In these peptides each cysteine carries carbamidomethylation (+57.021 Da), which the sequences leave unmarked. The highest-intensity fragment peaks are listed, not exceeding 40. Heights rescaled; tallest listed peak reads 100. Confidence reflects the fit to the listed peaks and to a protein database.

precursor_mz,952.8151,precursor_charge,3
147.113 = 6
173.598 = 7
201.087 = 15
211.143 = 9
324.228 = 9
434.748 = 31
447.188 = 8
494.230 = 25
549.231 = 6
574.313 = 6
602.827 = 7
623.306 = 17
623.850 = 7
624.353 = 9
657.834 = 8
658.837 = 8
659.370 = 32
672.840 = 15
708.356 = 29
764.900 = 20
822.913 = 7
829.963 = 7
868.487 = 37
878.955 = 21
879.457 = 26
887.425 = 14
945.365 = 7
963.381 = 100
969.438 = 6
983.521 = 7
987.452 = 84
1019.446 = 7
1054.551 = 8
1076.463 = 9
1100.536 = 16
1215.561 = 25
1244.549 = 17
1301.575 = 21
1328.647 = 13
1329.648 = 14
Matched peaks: -
Possible sequences: unidentified
Precursor neutral mass: 2855.423 Da

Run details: Experimental condition: run type: standard; material: synthetic phosphopeptide library; library pool: 2. Origin: chemical peptide synthesis.